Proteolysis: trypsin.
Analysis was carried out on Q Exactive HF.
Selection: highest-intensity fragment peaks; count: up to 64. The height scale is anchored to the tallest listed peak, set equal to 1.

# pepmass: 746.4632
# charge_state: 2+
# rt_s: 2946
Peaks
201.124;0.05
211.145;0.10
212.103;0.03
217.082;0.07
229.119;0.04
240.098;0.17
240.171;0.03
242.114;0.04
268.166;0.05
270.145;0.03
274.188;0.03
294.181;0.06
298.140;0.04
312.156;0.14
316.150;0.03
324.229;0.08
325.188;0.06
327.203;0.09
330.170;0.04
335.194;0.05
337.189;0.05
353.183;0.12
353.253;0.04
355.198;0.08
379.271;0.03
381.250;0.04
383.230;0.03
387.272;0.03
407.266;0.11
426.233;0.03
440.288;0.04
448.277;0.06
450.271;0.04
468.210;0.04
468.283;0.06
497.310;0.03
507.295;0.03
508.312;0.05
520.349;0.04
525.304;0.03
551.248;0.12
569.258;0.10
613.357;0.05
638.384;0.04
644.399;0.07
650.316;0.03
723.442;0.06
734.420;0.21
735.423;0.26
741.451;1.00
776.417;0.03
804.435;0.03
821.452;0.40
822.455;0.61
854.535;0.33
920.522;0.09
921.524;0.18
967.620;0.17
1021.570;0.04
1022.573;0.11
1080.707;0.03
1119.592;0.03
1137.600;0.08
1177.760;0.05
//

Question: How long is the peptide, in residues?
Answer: Its length is 15 residues.

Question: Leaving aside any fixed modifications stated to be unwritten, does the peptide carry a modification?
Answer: No modifications to list.

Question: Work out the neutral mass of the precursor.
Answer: Taking the proton mass 1.00728 off the m/z and then multiplying by 2 gives 1490.912 Da.

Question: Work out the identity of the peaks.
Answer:
335.19 y3
448.28 y4
644.40 y6
741.45 y7
854.54 y8
967.62 y9
1080.71 y10
1177.76 y11
525.30 b6
638.38 b7
723.44 y7-H2O
507.30 b6-H2O
497.31 a6
242.11 SGP internal
268.17 GPI internal
294.18 PPV internal
324.23 PII internal
355.20 SGPI internal
381.25 GPII internal
407.27 LPPV internal
508.31 PPVIT internal

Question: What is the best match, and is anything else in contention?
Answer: VASGPIILPPVITSK
Estimated confidence: high, 99%

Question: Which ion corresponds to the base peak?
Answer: It is y7 at m/z 741.451: the last 7 residues (PPVITSK), charge 1+.